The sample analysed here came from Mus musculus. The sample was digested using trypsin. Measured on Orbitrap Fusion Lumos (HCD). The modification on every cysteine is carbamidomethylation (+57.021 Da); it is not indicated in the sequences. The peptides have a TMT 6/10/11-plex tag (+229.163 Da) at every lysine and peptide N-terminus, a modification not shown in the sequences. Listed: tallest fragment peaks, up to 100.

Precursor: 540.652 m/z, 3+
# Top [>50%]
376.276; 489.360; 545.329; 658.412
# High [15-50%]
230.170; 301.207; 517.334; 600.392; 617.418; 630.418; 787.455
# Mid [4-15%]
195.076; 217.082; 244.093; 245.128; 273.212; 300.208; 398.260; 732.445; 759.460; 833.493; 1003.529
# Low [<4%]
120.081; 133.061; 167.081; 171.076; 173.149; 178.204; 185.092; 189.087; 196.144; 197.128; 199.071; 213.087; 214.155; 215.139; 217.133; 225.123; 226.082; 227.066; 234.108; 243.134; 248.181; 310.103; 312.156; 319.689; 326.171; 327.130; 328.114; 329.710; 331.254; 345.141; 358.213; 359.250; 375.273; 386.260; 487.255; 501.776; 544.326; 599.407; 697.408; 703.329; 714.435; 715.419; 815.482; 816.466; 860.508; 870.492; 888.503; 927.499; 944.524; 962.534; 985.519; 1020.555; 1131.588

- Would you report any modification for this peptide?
  No modifications to list.

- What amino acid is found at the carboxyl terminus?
  It is lysine (K).

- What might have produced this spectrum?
  APFLETDQLK
Probability: 99%
Close rivals: n/a

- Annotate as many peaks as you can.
  120.081: immonium F | 189.087: internal TD-CO | 199.071: internal TD-H2O | 215.139: internal LE-CO | 217.082: internal TD | 217.133: internal PF-CO | 225.123: internal LE-H2O | 230.170: cleaved tag | 243.134: internal LE | 244.093: internal DQ | 245.128: internal PF | 273.212: a1 | 301.207: b1 | 327.130: internal TDQ-H2O | 345.141: internal TDQ | 358.213: y4-NH3(2+) | 359.250: y1-NH3 | 376.276: y1 | 398.260: b2 | 487.255: internal PFLE | 489.360: y2 | 517.334: a3 | 545.329: b3 | 599.407: y3-H2O | 600.392: y3-NH3 | 617.418: y3 | 630.418: a4 | 658.412: b4 | 703.329: internal PFLETD | 714.435: y4-H2O | 715.419: y4-NH3 | 732.445: y4 | 759.460: a5 | 787.455: b5 | 815.482: y5-H2O | 816.466: y5-NH3 | 833.493: y5 | 860.508: a6 | 870.492: b6-H2O | 888.503: b6 | 944.524: y6-H2O | 962.534: y6 | 985.519: b7-H2O | 1003.529: b7 | 1131.588: b8

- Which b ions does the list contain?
  b1, b2, b3, b4, b5, b6, b7 and b8.

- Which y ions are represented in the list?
  y1, y2, y3, y4, y5 and y6.

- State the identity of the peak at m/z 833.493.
  m/z 833.493 represents y5, namely the last 5 residues (TDQLK), charge 1+.